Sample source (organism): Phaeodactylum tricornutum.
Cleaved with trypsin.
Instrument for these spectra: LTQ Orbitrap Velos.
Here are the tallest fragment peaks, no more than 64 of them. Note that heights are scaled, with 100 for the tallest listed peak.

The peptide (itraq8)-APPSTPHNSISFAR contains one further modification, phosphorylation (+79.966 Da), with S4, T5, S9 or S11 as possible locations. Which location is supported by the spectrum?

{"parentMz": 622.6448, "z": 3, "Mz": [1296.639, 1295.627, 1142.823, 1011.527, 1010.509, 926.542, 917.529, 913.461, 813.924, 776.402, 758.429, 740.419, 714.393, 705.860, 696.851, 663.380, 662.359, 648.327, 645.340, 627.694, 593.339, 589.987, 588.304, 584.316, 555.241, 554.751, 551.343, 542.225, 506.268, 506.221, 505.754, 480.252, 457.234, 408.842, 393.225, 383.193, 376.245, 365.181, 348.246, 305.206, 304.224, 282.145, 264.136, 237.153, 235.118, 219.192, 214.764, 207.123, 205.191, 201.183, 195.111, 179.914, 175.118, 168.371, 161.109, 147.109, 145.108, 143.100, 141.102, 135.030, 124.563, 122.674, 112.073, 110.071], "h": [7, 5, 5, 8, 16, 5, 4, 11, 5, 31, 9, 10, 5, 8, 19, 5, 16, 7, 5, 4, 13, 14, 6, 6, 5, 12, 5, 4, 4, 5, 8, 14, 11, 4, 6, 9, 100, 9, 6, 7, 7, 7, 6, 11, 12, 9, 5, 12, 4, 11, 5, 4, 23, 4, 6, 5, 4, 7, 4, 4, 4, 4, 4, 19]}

The residue carrying it is S9: (itraq8)-APPSTPHNS(ph)ISFAR. The modification must be on S9, not on S11, to fit y4 at 480.252 and y5 at 593.339. When tested against y8^2+ at 506.221, y9^2+ at 554.751 and b5 at 758.429, the placement at S9 holds and the placement at T5 does not. With the modification on S9 there is a fit to y8^2+ at 506.221, y9^2+ at 554.751 and b5 at 758.429; with it on S4 there is not.

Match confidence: 0.99
Annotation:
* 376.245 = b1
* 776.402 = y7-H3PO4
* 175.118 = y1
* 110.071 = imm H
* 696.851 = y13-H3PO4^2+
* 662.359 = y6-H3PO4
* 1010.509 = y9-H3PO4
* 480.252 = y4
* 589.987 = precursor-H3PO4^3+
* 593.339 = y5
* 235.118 = int. PH
* 207.123 = int. PH-CO
* 554.751 = y9^2+
* 913.461 = y8-H3PO4
* 457.234 = y8-H3PO4^2+
* 740.419 = b5-H2O
* 758.429 = b5
* 383.193 = int. PPST
* 505.754 = y9-H3PO4^2+
* 282.145 = int. PPS
* 648.327 = y12-H3PO4^2+
* 1296.639 = y12-H3PO4 13C
* 588.304 = b9-H3PO4^2+
* 348.246 = a1
* 393.225 = y3
* 1295.627 = y12-H3PO4
* 195.111 = int. PP
* 506.221 = y8^2+